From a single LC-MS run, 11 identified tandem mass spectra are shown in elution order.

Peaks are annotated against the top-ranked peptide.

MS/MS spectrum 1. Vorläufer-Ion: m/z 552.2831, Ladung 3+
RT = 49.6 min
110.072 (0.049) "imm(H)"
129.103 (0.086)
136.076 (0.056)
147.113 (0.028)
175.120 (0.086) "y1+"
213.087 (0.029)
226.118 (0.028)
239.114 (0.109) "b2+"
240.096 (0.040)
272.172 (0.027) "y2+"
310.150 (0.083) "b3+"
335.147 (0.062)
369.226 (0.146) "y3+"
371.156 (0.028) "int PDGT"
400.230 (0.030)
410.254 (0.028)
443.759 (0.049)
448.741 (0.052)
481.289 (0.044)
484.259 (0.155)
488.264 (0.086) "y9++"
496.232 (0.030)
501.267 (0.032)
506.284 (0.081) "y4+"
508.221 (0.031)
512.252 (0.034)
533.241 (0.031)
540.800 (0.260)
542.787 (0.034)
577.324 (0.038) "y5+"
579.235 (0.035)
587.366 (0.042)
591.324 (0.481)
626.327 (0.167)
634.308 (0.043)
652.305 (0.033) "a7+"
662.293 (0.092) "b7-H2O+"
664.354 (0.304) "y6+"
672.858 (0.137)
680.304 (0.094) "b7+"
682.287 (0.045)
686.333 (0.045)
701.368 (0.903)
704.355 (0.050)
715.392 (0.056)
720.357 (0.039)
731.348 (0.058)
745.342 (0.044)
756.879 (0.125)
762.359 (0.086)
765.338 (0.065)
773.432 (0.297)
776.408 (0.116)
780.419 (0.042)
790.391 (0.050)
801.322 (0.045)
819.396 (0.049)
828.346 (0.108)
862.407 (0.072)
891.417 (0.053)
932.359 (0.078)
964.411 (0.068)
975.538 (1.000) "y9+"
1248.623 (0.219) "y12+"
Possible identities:
#1 THAPDGTPTLSAHPPR: 99%
PTMs: none; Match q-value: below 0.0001; From protein: Nucleolar protein 10 (BN1205_028970, B9PRV3); Residues: 19-34

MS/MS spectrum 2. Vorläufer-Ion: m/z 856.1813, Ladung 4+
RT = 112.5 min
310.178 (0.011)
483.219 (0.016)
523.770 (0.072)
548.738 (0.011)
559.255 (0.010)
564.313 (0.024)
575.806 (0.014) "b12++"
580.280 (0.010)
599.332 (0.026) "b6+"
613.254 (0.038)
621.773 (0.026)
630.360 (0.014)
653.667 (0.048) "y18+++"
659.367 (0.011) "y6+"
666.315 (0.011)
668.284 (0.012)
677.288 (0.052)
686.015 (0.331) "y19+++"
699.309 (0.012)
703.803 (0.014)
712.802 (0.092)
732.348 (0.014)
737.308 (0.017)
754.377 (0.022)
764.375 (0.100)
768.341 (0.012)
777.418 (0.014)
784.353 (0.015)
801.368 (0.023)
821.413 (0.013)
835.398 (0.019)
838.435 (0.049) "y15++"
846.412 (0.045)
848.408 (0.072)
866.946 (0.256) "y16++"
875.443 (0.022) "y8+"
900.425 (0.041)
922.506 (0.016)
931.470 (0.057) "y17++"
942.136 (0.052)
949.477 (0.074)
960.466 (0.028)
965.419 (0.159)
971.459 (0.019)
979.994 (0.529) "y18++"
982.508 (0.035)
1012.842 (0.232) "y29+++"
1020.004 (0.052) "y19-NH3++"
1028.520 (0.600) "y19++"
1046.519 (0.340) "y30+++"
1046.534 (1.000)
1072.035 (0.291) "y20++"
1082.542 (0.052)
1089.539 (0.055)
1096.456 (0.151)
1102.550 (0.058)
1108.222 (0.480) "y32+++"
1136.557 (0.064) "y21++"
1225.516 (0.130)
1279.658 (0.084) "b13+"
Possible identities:
#1 VGQTGRPPQTGAESPPEGPSRPSYLSEGWAAVR: 90%
PTMs: none; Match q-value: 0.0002; From protein: Transmembrane protein (BN1205_006990, B9QCF8); Residues: 239-271

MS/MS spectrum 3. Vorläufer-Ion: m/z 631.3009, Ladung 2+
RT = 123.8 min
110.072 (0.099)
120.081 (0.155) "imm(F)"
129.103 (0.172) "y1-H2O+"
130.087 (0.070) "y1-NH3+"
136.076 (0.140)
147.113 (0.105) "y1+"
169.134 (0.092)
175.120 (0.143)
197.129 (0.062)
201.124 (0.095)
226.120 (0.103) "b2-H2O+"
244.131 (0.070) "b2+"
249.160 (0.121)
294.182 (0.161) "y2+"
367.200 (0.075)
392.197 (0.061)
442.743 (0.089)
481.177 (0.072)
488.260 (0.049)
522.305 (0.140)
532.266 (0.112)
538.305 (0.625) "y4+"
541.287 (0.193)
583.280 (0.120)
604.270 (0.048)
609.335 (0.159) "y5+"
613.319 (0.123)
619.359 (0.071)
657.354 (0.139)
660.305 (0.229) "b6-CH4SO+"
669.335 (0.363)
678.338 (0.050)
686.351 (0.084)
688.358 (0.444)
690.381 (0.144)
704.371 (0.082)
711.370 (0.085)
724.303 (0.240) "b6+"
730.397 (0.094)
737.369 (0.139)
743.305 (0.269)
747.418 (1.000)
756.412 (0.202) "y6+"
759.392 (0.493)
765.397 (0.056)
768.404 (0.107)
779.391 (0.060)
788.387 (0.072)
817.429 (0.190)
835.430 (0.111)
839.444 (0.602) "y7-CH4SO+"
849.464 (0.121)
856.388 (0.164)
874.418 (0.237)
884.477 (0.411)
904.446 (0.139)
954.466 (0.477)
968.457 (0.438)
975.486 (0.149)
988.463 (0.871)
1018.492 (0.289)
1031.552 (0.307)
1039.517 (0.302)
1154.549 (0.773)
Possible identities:
#1 DKDM[+15.9949]FAPFFK: 90%
PTMs: oxidation on M4; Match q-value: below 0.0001; From protein: Ubiquinol-cytochrome C family reductase UQCRX/QCR9-like protein (BN1205_047565, A0A125YZ24); Residues: 57-66

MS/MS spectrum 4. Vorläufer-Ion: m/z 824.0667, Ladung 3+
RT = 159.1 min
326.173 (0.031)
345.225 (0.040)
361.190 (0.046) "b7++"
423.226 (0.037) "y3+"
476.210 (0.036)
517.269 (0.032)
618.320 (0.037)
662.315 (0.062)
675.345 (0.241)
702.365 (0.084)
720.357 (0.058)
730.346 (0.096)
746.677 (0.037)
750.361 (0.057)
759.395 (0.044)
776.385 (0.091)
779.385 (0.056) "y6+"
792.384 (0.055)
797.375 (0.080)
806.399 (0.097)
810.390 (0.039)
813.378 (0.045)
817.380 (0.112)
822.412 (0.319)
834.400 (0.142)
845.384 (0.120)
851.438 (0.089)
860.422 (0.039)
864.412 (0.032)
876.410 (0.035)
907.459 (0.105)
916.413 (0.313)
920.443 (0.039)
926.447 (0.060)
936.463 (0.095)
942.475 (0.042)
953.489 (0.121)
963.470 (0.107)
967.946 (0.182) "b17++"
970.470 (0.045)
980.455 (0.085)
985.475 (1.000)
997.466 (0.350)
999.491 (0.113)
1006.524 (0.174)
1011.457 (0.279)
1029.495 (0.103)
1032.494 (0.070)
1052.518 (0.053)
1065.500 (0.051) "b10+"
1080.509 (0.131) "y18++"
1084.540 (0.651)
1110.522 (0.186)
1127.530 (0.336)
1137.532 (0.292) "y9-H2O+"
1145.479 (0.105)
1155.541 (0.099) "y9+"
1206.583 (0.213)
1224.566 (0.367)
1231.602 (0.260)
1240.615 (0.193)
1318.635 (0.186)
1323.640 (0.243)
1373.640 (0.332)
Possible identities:
#1 NPVSHSVIAC[+57.0215]LHQTM[+15.9949]NEIFEK: 90%
PTMs: carbamidomethylation on C10 and oxidation on M15; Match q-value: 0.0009
Likely interfering peptide: GSADSFVYFGASDLGR [z=2] - 345.23 y3+ | 618.32 y6+ | 675.35 y7+ | 822.41 y8+ | 985.48 y9+ | 1084.54 y10+ | 1318.64 y12+

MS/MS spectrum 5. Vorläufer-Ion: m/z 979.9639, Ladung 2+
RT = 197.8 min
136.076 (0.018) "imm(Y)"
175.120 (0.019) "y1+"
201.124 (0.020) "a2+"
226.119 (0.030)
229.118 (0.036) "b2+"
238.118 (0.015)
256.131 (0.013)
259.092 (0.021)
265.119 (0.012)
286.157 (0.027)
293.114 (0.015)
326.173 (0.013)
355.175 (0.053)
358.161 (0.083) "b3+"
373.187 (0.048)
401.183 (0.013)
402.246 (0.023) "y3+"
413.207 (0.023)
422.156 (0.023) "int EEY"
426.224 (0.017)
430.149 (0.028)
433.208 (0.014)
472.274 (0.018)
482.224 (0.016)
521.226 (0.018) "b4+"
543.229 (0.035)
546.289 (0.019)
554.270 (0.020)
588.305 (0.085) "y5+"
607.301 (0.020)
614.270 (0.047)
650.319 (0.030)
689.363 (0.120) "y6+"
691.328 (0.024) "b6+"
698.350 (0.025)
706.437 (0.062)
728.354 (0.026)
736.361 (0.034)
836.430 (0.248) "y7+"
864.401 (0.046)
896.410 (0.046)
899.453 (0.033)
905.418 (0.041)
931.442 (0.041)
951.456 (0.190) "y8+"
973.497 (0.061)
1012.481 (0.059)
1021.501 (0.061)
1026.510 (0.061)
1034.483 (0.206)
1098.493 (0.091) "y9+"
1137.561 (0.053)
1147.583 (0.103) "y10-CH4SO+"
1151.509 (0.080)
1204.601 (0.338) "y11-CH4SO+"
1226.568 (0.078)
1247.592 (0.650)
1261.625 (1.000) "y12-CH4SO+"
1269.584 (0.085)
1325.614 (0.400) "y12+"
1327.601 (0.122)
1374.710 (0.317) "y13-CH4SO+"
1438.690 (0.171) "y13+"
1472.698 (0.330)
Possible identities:
#1 VEEYLGGLM[+15.9949]DFTGELNR: 99%
PTMs: oxidation on M9; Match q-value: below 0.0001; From protein: Translin family protein (BN1205_067765, V4ZFH5); Residues: 165-181

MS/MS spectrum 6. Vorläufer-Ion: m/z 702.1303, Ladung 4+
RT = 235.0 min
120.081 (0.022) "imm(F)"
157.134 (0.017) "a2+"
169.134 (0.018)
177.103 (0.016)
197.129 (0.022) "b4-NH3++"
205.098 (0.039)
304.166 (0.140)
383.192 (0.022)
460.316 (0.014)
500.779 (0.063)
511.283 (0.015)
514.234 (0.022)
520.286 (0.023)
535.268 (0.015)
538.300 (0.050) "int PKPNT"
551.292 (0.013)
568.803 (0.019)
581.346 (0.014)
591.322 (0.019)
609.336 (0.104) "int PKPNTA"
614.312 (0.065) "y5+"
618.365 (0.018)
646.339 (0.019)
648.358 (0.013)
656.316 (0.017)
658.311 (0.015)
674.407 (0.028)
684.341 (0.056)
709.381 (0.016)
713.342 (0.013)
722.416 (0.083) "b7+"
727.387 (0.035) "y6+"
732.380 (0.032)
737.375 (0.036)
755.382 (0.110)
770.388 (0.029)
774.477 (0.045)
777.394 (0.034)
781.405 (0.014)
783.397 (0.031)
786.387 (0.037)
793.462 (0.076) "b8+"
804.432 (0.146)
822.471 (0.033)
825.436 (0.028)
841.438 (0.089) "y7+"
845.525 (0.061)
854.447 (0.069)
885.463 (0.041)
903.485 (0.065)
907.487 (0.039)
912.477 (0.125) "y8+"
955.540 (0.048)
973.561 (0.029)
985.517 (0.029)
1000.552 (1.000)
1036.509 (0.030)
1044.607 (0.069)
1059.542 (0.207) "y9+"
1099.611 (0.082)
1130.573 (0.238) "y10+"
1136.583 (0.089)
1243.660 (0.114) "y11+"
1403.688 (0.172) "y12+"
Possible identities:
#1 ALPKPNTAPVVTNVC[+57.0215]LAFANIC[+57.0215]IGHK: 90%
PTMs: carbamidomethylation on C15 and carbamidomethylation on C22; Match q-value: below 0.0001
Likely interfering peptide: GFVVPVADMVAAVK [z=2] - 205.10 b2+ | 304.17 b3+ | 618.37 y6+ | 804.43 y8+ | 1000.55 y10+ | 1099.61 y11+

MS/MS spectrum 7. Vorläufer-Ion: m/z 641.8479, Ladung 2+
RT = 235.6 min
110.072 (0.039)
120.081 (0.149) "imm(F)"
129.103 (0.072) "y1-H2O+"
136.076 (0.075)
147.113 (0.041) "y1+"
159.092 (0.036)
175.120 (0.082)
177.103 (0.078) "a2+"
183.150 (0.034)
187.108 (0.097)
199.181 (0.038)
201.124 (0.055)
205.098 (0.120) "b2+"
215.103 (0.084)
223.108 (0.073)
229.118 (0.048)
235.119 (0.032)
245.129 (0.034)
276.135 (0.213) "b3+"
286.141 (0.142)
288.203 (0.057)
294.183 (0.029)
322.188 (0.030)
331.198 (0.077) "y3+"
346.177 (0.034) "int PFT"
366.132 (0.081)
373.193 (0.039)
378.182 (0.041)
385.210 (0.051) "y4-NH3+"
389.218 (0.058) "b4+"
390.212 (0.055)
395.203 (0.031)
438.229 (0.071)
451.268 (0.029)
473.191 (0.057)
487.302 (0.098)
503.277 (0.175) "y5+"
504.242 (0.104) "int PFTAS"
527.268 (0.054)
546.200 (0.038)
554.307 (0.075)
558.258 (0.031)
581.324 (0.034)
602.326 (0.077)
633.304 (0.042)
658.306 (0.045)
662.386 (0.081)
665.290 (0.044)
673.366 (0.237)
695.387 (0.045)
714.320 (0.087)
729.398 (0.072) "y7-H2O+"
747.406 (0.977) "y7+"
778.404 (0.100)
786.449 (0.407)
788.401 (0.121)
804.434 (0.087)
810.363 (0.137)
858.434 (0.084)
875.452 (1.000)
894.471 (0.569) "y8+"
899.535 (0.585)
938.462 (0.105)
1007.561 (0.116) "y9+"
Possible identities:
#1 GFALFPFTASPK: 99%
PTMs: none; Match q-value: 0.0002; From protein: Uncharacterized protein (BN1205_010920, V4Z739); Residues: 601-612

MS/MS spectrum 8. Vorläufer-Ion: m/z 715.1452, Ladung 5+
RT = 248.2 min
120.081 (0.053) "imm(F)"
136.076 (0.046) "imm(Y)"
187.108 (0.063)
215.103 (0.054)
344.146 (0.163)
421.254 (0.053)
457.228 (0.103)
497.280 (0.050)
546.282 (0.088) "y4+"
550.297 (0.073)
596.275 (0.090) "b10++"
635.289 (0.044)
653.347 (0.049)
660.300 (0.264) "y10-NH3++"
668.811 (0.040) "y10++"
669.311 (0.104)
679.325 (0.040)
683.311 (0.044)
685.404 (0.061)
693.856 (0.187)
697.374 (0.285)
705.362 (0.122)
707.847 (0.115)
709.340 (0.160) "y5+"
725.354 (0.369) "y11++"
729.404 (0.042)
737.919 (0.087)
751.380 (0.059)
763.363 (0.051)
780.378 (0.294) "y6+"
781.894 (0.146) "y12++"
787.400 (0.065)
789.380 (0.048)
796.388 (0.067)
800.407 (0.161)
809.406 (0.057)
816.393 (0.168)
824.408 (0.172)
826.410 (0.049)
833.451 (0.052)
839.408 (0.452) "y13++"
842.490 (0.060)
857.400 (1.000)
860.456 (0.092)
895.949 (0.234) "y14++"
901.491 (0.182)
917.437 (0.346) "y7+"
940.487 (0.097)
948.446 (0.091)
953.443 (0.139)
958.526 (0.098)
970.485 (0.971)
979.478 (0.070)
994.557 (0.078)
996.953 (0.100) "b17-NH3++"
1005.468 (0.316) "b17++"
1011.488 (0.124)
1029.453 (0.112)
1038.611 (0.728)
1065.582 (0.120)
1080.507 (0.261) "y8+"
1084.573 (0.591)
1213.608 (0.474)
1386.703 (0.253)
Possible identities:
#1 NYDLDRDGEIDKEAFIDILQQYHAYHYAR: 90%
PTMs: none; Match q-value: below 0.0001; From protein: non-specific serine/threonine protein kinase (BN1205_006910, V4ZJW8); Residues: 79-107
Likely interfering peptide: DVELLC[+57.0215]FEFVR [z=2] - 215.10 b2+ | 344.15 b3+ | 421.25 y3+ | 457.23 b4+ | 550.30 y4+ | 857.40 y6+ | 970.49 y7+

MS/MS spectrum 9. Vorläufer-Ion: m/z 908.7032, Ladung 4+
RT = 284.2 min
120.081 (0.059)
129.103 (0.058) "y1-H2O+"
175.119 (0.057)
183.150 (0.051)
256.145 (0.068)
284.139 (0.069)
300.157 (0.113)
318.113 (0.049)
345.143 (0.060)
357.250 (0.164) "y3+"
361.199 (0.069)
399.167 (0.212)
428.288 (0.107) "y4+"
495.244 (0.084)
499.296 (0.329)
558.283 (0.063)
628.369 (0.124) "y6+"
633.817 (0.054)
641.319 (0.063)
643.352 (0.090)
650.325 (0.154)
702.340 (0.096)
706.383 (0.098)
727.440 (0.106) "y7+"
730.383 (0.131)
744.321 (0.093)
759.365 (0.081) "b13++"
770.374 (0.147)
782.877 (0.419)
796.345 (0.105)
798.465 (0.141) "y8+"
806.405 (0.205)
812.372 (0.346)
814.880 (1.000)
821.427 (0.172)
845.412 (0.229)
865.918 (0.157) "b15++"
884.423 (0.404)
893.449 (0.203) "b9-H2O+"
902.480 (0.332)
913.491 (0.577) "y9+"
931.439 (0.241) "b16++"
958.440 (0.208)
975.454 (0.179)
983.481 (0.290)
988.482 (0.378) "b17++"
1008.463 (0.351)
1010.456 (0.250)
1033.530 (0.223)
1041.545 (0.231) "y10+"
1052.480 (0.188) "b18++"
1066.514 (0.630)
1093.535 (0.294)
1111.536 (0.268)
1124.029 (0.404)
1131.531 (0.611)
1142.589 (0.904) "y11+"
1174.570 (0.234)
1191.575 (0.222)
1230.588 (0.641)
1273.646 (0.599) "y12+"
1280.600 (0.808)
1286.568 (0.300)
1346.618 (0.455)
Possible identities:
#1 KVPPTDDSAKYEWNVMNQAALMTQDAVEAAPIK: 90%
PTMs: none; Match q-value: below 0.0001

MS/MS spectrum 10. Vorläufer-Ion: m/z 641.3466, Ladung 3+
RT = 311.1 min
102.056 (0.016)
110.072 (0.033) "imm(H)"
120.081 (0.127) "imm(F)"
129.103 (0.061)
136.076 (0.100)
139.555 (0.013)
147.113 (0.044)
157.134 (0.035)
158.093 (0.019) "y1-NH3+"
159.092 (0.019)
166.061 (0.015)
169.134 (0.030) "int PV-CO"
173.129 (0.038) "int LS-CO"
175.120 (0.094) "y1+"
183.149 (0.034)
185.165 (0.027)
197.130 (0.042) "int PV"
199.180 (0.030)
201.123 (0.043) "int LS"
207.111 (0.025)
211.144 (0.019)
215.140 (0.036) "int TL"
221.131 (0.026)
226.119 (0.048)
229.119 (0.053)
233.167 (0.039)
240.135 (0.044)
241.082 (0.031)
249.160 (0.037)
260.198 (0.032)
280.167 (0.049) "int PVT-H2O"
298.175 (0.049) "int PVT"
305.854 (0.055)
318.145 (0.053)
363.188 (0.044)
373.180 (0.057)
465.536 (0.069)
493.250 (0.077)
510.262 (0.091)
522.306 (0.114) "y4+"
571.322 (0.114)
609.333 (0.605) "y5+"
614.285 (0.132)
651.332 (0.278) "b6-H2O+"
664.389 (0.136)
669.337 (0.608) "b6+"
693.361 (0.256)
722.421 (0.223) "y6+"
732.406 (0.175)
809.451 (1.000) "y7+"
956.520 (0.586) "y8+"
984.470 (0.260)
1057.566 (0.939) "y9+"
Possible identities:
#1 VHTLSMPVTFSLSSLFR: 99%
PTMs: none; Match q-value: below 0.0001; From protein: Sec23/Sec24 helical domain-containing protein (BN1205_067577, V4YX08); Residues: 1249-1265

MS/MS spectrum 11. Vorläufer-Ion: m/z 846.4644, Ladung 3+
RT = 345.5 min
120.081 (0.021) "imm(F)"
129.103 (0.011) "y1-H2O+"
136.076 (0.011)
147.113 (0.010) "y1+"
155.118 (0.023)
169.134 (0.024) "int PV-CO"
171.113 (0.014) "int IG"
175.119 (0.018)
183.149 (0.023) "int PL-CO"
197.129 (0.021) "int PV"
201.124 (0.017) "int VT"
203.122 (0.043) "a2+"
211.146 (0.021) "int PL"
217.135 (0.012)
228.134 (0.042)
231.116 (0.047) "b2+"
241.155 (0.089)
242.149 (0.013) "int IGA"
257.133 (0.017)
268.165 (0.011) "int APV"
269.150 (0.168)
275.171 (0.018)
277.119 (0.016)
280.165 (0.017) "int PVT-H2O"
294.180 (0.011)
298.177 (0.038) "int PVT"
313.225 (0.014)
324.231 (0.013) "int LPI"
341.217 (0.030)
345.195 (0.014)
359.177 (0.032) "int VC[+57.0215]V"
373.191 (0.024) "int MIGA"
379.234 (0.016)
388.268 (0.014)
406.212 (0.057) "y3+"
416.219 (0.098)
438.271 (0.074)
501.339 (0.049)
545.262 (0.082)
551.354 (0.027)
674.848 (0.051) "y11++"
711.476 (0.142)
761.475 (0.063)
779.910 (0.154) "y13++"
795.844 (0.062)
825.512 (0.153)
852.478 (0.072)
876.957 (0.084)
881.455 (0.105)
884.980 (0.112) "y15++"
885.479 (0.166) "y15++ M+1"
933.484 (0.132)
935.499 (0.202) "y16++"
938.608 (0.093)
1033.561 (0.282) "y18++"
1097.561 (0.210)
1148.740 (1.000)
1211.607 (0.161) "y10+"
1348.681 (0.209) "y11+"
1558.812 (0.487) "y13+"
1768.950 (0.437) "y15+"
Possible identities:
#1 VMIGAPVTPLPIHLMDLSFVC[+57.0215]VK: 90%
PTMs: carbamidomethylation on C21; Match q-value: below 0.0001; From protein: Carbamoyl phosphate synthetase II (BN1205_030630, B9QN40); Residues: 1435-1457

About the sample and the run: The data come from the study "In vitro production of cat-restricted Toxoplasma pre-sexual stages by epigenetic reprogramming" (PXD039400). Species listed for the study: Homo sapiens and Toxoplasma gondii RH. Sample conditions: strain: RH AP2XII-1 mAID / AP2XI-2 mAID; material: infected human foreskin fibroblast cells; genotype: AP2XII-1 and AP2XI-2 conditional double knockdown (auxin-inducible degron); treatment: indole-3-acetic acid (AP2 depletion); time: 48 h; medium: DMEM with 10% fetal bovine serum. Proteolysis was carried out with trypsin. Mass spectrometer used: Q Exactive HF.